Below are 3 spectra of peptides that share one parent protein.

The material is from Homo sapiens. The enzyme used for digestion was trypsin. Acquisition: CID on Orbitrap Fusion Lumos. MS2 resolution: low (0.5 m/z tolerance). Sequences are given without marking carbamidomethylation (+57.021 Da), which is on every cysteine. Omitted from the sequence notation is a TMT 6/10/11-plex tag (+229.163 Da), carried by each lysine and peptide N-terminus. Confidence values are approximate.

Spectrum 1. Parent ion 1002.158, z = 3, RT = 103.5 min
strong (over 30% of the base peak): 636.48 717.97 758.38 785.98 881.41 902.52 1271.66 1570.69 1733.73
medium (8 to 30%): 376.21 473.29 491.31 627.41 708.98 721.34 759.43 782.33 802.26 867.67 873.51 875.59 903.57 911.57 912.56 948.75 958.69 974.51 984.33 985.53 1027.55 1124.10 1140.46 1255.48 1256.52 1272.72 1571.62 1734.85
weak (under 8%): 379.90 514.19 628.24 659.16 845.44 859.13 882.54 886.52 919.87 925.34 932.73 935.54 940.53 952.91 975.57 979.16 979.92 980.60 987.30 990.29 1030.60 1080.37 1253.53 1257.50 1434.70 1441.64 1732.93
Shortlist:
1. YSFDGLDLDWEYPGSQGSPAVDK - 0.99
Fragment ions:
m/z 376.21: y1
m/z 379.90: y5^2
m/z 473.29: y2-H2O
m/z 491.31: y2
m/z 514.19: b7^2
m/z 627.41: b3
m/z 628.24: b3+i
m/z 636.48: y11^2
m/z 708.98: y12-H2O^2
m/z 717.97: y12^2
m/z 721.34: b10^2
m/z 758.38: y5
m/z 759.43: y5+i
m/z 782.33: y13^2
m/z 785.98: b11^2
m/z 845.44: y6
m/z 867.67: b12^2
m/z 875.59: y14^2
m/z 902.52: y7
m/z 903.57: y7+i
m/z 912.56: b6
m/z 935.54: b14-H2O^2
m/z 979.16: b15-H2O^2
m/z 980.60: y16-H2O^2
m/z 1027.55: b7
m/z 1030.60: y8
m/z 1080.37: b17^2
m/z 1124.10: b18^2
m/z 1140.46: b8
m/z 1255.48: b9
m/z 1256.52: b9+i
m/z 1271.66: y11
m/z 1272.72: y11+i
m/z 1434.70: y12
m/z 1441.64: b10
m/z 1570.69: b11
m/z 1571.62: b11+i
m/z 1733.73: b12
m/z 1734.85: b12+i

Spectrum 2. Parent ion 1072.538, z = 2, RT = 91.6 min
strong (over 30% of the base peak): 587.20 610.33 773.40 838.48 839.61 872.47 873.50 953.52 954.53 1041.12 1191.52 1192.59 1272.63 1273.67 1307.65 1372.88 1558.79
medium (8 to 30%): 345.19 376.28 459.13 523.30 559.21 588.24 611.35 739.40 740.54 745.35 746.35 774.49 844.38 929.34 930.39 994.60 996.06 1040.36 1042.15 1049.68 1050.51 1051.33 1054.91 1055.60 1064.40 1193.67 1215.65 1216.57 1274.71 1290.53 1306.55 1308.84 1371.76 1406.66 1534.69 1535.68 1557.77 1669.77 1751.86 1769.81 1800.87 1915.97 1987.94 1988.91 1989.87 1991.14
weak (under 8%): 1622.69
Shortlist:
1. DNQWVGFDDVESFK - 0.99
Fragment ions:
m/z 345.19: b1
m/z 376.28: y1
m/z 459.13: b2
m/z 523.30: y2
m/z 559.21: a3
m/z 587.20: b3
m/z 588.24: b3+i
m/z 610.33: y3
m/z 611.35: y3+i
m/z 739.40: y4
m/z 740.54: y4+i
m/z 745.35: a4
m/z 773.40: b4
m/z 774.49: b4+i
m/z 838.48: y5
m/z 844.38: a5
m/z 872.47: b5
m/z 873.50: b5+i
m/z 929.34: b6
m/z 953.52: y6
m/z 954.53: y6+i
m/z 1191.52: b8
m/z 1215.65: y8
m/z 1216.57: y8+i
m/z 1272.63: y9
m/z 1306.55: b9
m/z 1371.76: y10
m/z 1534.69: b11
m/z 1557.77: y11
m/z 1751.86: b13-NH3

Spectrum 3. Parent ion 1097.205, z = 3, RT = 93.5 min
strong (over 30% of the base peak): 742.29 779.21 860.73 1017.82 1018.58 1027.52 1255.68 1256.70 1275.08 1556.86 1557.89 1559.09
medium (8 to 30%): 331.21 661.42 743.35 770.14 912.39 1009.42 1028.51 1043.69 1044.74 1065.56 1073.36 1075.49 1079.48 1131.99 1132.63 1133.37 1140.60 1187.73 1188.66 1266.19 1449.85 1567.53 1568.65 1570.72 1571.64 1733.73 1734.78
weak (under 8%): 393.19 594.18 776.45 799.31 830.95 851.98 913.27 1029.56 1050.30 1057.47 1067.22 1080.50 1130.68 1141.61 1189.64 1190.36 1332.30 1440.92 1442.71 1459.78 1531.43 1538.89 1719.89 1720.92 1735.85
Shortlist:
1. YSFDGLDLDWEYPGSQGSPAVDKER - 0.99
Fragment ions:
m/z 331.21: y3^2
m/z 393.19: b1
m/z 661.42: y3
m/z 742.29: b4
m/z 743.35: b4+i
m/z 770.14: y13-H2O^2
m/z 776.45: y4
m/z 779.21: y13^2
m/z 799.31: b5
m/z 860.73: y14^2
m/z 912.39: b6
m/z 913.27: b6+i
m/z 1017.82: y16^2
m/z 1027.52: b7
m/z 1028.51: b7+i
m/z 1043.69: y7
m/z 1044.74: y7+i
m/z 1075.49: y17^2
m/z 1130.68: y8
m/z 1131.99: y18^2
m/z 1140.60: b8
m/z 1141.61: b8+i
m/z 1187.73: y9
m/z 1188.66: y9+i
m/z 1255.68: b9
m/z 1256.70: b9+i
m/z 1275.08: y21^2
m/z 1332.30: y22^2
m/z 1442.71: y12-NH3
m/z 1459.78: y12
m/z 1538.89: y13-H2O
m/z 1556.86: y13
m/z 1557.89: y13+i
m/z 1570.72: b11
m/z 1571.64: b11+i
m/z 1719.89: y14
m/z 1720.92: y14+i
m/z 1733.73: b12

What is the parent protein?
Chitotriosidase-1 (CHIT1, Q13231).

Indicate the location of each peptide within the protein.
YSFDGLDLDWEYPGSQGSPAVDK (130-152), YSFDGLDLDWEYPGSQGSPAVDKER (130-154), DNQWVGFDDVESFK (328-341).

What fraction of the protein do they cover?
Residue count: 39 covered of 466 total (8%).